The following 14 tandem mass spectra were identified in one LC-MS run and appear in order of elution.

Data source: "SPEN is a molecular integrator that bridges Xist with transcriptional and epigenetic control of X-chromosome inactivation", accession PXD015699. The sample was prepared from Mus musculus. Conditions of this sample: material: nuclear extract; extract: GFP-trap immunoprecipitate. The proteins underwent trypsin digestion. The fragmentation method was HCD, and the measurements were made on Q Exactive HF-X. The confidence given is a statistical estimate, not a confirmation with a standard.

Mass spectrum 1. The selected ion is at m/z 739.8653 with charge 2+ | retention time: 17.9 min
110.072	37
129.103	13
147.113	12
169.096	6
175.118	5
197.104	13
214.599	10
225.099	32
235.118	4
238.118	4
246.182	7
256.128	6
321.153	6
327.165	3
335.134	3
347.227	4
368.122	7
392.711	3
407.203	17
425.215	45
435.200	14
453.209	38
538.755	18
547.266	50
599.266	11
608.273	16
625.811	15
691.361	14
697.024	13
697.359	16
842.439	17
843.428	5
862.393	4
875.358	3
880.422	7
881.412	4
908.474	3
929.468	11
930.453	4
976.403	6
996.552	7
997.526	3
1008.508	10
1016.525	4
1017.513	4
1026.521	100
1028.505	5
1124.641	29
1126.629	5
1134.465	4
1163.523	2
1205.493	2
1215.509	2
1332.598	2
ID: IDSHPSPSHSSTVK
Certainty: 99%
Close rivals: nothing close
Mods: none
Matched intensity: 57%
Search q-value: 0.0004
Source protein: THO complex subunit 2 (Thoc2, B1AZI6)
Annotated peaks:
110.07,H immonium
129.10,y1-18
147.11,y1
197.10,int(SH-28)
225.10,int(SH)
235.12,int(HP)
246.18,y2
347.23,y3
425.22,a4
435.20,b4-18
453.21,b4
608.27,b12-18^2
625.81,y12^2
842.44,y8
929.47,y9
1008.51,y10-18
1026.52,y10

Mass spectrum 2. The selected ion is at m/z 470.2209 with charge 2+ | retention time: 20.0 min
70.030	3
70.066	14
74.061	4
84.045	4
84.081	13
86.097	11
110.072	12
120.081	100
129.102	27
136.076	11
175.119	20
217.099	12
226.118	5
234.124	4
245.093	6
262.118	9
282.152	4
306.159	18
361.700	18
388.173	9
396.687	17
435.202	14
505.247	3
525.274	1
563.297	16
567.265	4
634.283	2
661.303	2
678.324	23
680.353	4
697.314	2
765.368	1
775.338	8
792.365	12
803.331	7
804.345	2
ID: FNDKEMR
Certainty: 99%
Close rivals: nothing close
Mods: none
Matched intensity: 67%
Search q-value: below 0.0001
Source protein: 1-acyl-sn-glycerol-3-phosphate acyltransferase epsilon (Agpat5, Q9D1E8)
Annotated peaks:
84.05,E-18 immonium
84.08,K-17 immonium
120.08,F immonium
175.12,y1
234.12,a2
245.09,b2-17
262.12,b2
282.15,y4^2
306.16,y2
388.17,y6-17^2
396.69,y6^2
435.20,y3
563.30,y4
634.28,b5
661.30,y5-17
678.32,y5
775.34,y6-17
792.37,y6

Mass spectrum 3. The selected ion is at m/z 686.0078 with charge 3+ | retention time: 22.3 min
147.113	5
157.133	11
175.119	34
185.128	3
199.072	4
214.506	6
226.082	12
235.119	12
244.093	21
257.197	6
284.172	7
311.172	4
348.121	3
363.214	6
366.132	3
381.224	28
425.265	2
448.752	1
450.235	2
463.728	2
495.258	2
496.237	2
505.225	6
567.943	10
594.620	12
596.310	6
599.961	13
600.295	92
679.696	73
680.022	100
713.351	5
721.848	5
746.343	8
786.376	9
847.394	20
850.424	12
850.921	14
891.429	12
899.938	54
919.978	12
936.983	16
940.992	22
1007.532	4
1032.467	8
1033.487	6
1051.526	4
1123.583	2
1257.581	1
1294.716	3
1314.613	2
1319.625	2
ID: ENLKEKGPQNATDSYPHK
Certainty: 99%
Close rivals: nothing close
Mods: none
Matched intensity: 25%
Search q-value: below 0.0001
Source protein: Pleiotropic regulator 1 (Plrg1, Q922V4)
Annotated peaks:
147.11,y1
226.08,b2-18
244.09,b2
284.17,y2
348.12,int(DSY-18)
363.21,y3-18
366.13,int(DSY)
381.22,y3
596.31,b5-18
713.35,b13^2
721.85,y13^2
746.34,y6
786.38,y14^2
847.39,y7
850.42,y15^2
850.92,y15^2 M+1
1032.47,y9
1257.58,y11
1314.61,y12

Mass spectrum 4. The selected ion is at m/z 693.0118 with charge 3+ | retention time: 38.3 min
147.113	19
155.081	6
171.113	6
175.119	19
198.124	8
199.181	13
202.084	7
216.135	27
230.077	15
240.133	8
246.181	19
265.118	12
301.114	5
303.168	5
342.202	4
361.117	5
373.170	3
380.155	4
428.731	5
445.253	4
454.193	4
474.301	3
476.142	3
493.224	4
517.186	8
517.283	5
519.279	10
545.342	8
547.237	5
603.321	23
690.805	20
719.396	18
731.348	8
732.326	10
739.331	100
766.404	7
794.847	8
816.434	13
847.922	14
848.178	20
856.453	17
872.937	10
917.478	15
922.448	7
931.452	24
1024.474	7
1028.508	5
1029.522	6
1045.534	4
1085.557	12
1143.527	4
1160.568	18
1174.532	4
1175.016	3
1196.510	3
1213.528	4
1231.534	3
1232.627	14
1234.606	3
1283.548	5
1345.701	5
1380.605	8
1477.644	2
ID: SKSEDNALFTQHSLGSEVK
Certainty: 99%
Close rivals: nothing close
Mods: none
Matched intensity: 32%
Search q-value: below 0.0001
Source protein: DNA endonuclease RBBP8 (Rbbp8, Q80YR6)
Annotated peaks:
147.11,y1
198.12,b2-18
216.14,b2
246.18,y2
265.12,b5-18^2
301.11,int(DNA)
303.17,b3
373.17,int(GSEV)
428.73,y8^2
519.28,y5
547.24,b5
719.40,y7
856.45,y8
922.45,y17-18^2
931.45,y17^2
1085.56,y10
1232.63,y11
1345.70,y12

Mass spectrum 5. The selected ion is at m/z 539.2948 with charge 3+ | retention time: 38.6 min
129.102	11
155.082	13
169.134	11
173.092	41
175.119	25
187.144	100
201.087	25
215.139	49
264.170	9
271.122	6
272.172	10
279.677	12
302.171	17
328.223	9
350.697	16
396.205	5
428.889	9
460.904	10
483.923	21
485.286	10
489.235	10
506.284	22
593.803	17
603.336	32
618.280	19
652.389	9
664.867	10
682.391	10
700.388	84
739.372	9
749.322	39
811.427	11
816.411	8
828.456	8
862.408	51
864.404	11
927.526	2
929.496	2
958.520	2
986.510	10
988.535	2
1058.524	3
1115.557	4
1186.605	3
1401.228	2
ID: MRLEASQLEGVARR
Certainty: 90%
Close rivals: nothing close
Mods: none
Matched intensity: 9%
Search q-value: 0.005
Source protein: Msx2-interacting protein (Spen, Q62504)
Annotated peaks:
175.12,y1
271.12,b2-17
279.68,y5^2
664.87,y12^2
816.41,b7
929.50,b8
1058.52,b9
1115.56,b10

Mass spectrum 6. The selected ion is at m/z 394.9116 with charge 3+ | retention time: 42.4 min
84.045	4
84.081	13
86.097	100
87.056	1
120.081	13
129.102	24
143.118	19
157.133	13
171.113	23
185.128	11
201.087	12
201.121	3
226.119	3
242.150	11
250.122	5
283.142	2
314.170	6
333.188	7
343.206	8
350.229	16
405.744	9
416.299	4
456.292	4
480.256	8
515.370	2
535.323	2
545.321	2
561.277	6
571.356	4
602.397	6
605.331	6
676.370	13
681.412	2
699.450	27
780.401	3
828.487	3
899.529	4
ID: LGLAEPSVLRK
Certainty: 99%
Close rivals: nothing close
Mods: none
Matched intensity: 78%
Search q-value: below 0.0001
Source protein: Origin recognition complex subunit 6 (Orc6, Q9WUJ8)
Annotated peaks:
84.05,E-18 immonium
84.08,K-17 immonium
86.10,L/I immonium
129.10,y1-18
143.12,a2
157.13,int(LA-28)
171.11,b2
185.13,int(LA)
201.09,int(AE)
242.15,int(GLA)
314.17,int(LAE)
350.23,y6^2
405.74,y7-18^2
416.30,y3
456.29,int(SVLR)
515.37,y4
535.32,y10^2
602.40,y5
699.45,y6
828.49,y7
899.53,y8

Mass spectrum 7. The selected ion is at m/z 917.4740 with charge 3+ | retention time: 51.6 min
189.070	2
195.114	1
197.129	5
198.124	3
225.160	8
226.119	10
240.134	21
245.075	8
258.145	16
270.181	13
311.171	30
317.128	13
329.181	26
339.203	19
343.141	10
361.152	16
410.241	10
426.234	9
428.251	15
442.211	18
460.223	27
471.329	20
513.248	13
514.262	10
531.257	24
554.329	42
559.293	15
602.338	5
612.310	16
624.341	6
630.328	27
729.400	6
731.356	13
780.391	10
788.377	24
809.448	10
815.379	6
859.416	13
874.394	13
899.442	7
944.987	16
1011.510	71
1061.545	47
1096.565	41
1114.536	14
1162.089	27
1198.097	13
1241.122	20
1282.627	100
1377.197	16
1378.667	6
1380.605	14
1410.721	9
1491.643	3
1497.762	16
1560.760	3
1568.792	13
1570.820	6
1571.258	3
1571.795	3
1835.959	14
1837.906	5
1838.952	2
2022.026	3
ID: VAVSAMAVGEPGLASKPASPAAGPTQEEK
Certainty: 99%
Close rivals: nothing close
Mods: none
Matched intensity: 64%
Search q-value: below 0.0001
Source protein: E1A-binding protein p400 (Ep400, Q8CHI8)
Annotated peaks:
226.12,int(AGP)
240.13,int(PAA)
258.15,y2-18
270.18,b3
329.18,int(AVSA)
339.20,b4-18
361.15,int(SAMA)
410.24,b5-18
426.23,int(PGLAS)
428.25,b5
514.26,y10^2
554.33,int(PGLASK)
559.29,b6
602.34,a7
612.31,b7-18
630.33,b7
729.40,b8
731.36,y6
788.38,y7
859.42,y8
1011.51,y21^2
1096.57,y23^2
1114.54,y11
1162.09,y24^2
1241.12,y26^2
1282.63,y13
1410.72,y14
1497.76,y15
1568.79,y16
1835.96,y19
2022.03,y21

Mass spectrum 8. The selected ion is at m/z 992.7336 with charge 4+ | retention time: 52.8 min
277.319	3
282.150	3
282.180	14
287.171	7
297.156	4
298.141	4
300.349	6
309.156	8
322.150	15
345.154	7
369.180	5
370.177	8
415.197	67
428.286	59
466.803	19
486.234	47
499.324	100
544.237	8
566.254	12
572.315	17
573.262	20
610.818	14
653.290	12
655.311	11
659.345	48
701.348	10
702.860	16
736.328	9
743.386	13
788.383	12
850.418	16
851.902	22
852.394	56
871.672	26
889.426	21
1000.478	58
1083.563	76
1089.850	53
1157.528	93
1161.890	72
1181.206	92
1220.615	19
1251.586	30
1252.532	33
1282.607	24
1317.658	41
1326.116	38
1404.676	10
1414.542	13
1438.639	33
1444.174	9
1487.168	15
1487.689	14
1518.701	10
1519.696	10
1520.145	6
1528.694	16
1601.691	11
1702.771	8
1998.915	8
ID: DLWASKSDNEETLGRPAQPPNAGESPHSPGVEDAPIAK
Certainty: 90%
Close rivals: nothing close
Mods: none
Matched intensity: 52%
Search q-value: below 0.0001
Source protein: LIM domain and actin-binding protein 1 (Lima1, Q9ERG0)
Annotated peaks:
282.18,int(API)
287.17,int(ASK)
297.16,int(PAQ)
309.16,int(PPN)
322.15,int(SPH)
345.15,int(WAS)
415.20,b3
428.29,y4
486.23,b4
499.32,y5
566.25,int(PPNAGE)
573.26,b5
610.82,y12^2
659.35,y13^2
701.35,b6
702.86,y14^2
736.33,b13-18^2
743.39,y7
788.38,b7
851.90,b15^2
1083.56,y11
1089.85,y32^3
1220.62,y12
1282.61,b24^2
1317.66,y13
1326.12,b25^2
1528.69,b14-18
1702.77,b15
1998.92,b18

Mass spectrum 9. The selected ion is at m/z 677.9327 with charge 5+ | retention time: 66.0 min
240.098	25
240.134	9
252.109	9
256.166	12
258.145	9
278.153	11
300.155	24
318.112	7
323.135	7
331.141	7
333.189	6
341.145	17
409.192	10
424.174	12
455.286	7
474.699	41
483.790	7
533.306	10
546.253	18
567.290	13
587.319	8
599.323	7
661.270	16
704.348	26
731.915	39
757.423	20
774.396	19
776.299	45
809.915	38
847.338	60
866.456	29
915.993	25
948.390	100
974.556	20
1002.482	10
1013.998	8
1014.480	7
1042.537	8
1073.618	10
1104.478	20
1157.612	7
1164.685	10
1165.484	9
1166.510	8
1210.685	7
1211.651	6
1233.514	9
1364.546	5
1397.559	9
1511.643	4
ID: QQTLNHPEAYKIIEKDIMEGVTADDHMMK
Certainty: 90%
Close rivals: nothing close
Mods: none
Matched intensity: 55%
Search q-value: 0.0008
Annotated peaks:
240.10,b2-17
240.13,int(EK-18)
252.11,int(NH)
258.15,int(EK)
278.15,y2
318.11,int(MEG)
331.14,y5^2
341.15,b3-17
409.19,y3
424.17,y7^2
474.70,y8^2
546.25,y4
567.29,b5-18
661.27,y5
704.35,b6-18
776.30,y6
847.34,y7
948.39,y8
1104.48,y10
1233.51,y11
1364.55,y12

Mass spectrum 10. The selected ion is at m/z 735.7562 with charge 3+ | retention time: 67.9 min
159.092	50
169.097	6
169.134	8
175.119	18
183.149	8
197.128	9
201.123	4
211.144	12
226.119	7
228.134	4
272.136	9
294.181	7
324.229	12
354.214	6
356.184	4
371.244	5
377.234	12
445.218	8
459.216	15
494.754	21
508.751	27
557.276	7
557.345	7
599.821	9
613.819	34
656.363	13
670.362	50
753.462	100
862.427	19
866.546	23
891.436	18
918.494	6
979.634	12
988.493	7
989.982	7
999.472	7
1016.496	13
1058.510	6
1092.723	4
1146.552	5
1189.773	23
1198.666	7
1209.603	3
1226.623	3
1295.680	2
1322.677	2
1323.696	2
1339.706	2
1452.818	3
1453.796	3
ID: RAREESGMVPLIIPVSVPVR
Certainty: 90%
Close rivals: nothing close
Mods: none
Matched intensity: 67%
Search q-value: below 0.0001
Source protein: Mitotic deacetylase associated SANT domain protein (Mideas, E9Q2I4)
Annotated peaks:
169.13,int(VP-28)
175.12,y1
183.15,int(PL-28)
197.13,int(VP)
211.14,int(PL)
324.23,int(PLI)
354.21,y3-17
356.18,b6-18^2
371.24,y3
377.23,y7^2
459.22,b8^2
508.75,b9^2
557.28,b10^2
557.35,y5
613.82,b11^2
670.36,b12^2
753.46,y7
866.55,y8
979.63,y9
988.49,a9
999.47,b9-17
1016.50,b9
1092.72,y10
1189.77,y11
1209.60,b11-17
1226.62,b11
1322.68,b12-17
1339.71,b12
1452.82,b13

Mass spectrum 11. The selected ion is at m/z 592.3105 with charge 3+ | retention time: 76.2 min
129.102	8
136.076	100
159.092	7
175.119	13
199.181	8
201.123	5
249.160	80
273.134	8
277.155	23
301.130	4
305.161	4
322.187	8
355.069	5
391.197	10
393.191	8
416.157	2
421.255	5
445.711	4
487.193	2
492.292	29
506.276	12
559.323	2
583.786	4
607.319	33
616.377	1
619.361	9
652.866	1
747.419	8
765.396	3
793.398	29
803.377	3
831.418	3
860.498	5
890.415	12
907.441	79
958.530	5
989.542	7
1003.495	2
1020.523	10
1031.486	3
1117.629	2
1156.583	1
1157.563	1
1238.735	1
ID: LDQDWKEIQILMSR
Certainty: 90%
Close rivals: nothing close
Mods: none
Matched intensity: 15%
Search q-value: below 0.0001
Source protein: Nucleolar protein 14 (Nop14, Q8R3N1)
Annotated peaks:
159.09,W immonium
175.12,y1
201.12,a2
393.19,y3
506.28,y4
559.32,y9^2
619.36,y5
747.42,y6
765.40,y12-17^2
831.42,y13^2
860.50,y7
989.54,y8
1117.63,y9
Looks chimeric with: YLNWDAVFR, 2+, precursor 592.30. Ions: b2 277.16, y2 322.19, b3 391.20, y3 421.26, y4 492.29, y5 607.32, y6 793.40, y7 907.44, y8 1020.52

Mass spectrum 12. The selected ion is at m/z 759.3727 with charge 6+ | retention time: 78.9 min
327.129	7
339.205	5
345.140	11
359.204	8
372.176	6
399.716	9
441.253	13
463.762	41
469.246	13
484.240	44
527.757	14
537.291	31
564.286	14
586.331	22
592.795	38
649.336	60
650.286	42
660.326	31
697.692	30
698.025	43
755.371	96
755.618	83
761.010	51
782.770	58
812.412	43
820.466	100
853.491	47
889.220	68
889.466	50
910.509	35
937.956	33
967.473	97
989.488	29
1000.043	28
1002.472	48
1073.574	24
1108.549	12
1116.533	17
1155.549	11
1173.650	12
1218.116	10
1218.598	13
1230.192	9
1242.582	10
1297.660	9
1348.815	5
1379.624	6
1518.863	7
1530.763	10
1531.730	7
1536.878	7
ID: TIMQLCHDRGYLVTQDELDQTLEEFKAQFGDKPSEGRPR
Certainty: 90%
Close rivals: nothing close
Mods: none
Matched intensity: 21%
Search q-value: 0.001
Source protein: DNA-directed RNA polymerases I, II, and III subunit RPABC1 (Polr2e, Q80UW8)
Annotated peaks:
399.72,y7^2
463.76,y8^2
697.69,y18^3
698.03,y18^3 M+1
812.41,y21^3
937.96,b16^2
989.49,y17^2
1002.47,b17^2
1116.53,b19^2
1155.55,b10
1218.12,y21^2
1530.76,b13

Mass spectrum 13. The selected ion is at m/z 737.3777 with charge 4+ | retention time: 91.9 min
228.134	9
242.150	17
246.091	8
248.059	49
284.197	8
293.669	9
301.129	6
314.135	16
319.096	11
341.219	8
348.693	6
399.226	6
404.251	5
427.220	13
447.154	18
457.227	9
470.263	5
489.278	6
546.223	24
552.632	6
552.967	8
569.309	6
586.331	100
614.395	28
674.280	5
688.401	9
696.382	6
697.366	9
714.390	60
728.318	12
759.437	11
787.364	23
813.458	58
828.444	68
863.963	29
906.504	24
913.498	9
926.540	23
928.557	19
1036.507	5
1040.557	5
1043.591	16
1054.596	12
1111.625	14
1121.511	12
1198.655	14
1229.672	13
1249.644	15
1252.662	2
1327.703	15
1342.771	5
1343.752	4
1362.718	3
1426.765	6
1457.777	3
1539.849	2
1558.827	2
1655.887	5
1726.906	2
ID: GILQYDMWNVAPTDLWDWKPLKEK
Certainty: 99%
Close rivals: nothing close
Mods: none
Matched intensity: 29%
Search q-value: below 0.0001
Source protein: Ribonucleoside-diphosphate reductase large subunit (Rrm1, P07742)
Annotated peaks:
284.20,b3
314.14,int(PTD)
404.25,y3
427.22,int(PTDL)
552.63,y13^3
552.97,y13^3 M+1
614.40,y5
828.44,y13^2
863.96,y14^2
913.50,y15^2
928.56,y7
1043.59,y8
1121.51,b9
1229.67,y9
1457.78,y11
1558.83,y12
1655.89,y13
1726.91,y14

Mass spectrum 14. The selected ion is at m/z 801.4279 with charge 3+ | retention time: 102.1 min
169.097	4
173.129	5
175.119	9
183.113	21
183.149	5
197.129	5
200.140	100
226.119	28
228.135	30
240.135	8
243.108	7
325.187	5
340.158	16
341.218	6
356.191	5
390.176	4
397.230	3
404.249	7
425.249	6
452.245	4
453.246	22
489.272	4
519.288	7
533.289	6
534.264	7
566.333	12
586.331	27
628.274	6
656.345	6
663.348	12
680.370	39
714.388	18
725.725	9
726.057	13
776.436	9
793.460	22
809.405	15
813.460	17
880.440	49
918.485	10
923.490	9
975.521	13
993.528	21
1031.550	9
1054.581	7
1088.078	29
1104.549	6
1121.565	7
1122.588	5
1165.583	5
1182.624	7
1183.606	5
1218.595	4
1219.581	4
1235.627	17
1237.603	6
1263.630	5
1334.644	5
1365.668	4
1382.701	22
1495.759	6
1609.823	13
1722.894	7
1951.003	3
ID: NLPQNLLNIFNQIAEFEKEK
Certainty: 99%
Close rivals: nothing close
Mods: none
Matched intensity: 70%
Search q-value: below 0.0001
Source protein: Tetratricopeptide repeat protein 14 (Ttc14, Q9CSP9)
Annotated peaks:
200.14,a2
226.12,int(PQ)
228.14,b2
243.11,int(QN)
325.19,b3
341.22,int(NLL)
356.19,int(QNL)
390.18,int(FNQ)
404.25,y3
425.25,a4
453.25,b4
533.29,y4
566.33,int(PQNLL)
663.35,b6-17
680.37,b6
725.73,y18^3
726.06,y18^3 M+1
776.44,b7-17
793.46,b7
809.41,y6
880.44,y7
918.49,y15^2
975.52,y16^2
993.53,y8
1088.08,y18^2
1104.55,y9-17
1121.57,y9
1218.60,y10-17
1235.63,y10
1365.67,y11-17
1382.70,y11
1495.76,y12
1609.82,y13
1722.89,b15